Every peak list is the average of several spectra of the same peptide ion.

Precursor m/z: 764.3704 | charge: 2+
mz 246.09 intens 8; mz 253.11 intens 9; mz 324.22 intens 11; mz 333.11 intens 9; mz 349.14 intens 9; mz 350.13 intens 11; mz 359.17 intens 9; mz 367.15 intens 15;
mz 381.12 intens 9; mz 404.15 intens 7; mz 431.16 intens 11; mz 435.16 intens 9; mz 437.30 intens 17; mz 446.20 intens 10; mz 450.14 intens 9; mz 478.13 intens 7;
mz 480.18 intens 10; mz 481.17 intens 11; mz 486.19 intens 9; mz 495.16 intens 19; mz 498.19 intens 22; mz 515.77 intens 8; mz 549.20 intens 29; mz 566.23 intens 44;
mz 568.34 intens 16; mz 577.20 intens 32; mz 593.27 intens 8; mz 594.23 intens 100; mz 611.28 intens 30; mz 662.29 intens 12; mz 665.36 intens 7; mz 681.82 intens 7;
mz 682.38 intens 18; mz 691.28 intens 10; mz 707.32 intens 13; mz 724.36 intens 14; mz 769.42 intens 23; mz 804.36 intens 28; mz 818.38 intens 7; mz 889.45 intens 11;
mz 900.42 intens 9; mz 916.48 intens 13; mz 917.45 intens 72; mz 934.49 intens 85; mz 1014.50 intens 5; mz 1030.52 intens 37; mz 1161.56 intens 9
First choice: YGC[+57.0215]NVPLLLMNSF
Conf.: 0.99
Modifications: carbamidomethylation on C3
Chemical formula: C69H106N16O19S2
Explained intensity: 83%
Cleavages seen: 9 of 12
Peak assignments: 246.09 (internal MN), 253.11 (y2), 324.22 (internal PLL), 333.11 (internal MNS), 349.14 (y3-18), 350.13 (y3-17), 359.17 (internal LMN), 367.15 (y3), 381.12 (b3), 431.16 (internal GC[+57.0215]NV), 437.30 (internal PLLL), 446.20 (internal LMNS), 478.13 (b4-17), 480.18 (y4-18), 481.17 (y4-17), 495.16 (b4), 498.19 (y4), 566.23 (a5), 568.34 (internal PLLLM), 577.20 (b5-17), 593.27 (y5-18), 594.23 (b5), 611.28 (y5), 682.38 (internal PLLLMN), 691.28 (b6), 724.36 (y6), 804.36 (b7), 889.45 (a8), 900.42 (b8-17), 916.48 (y8-18), 917.45 (b8), 934.49 (y8), 1030.52 (b9), 1161.56 (b10)

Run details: This one is from Zea mays. The technique used to fragment the peptides was CID.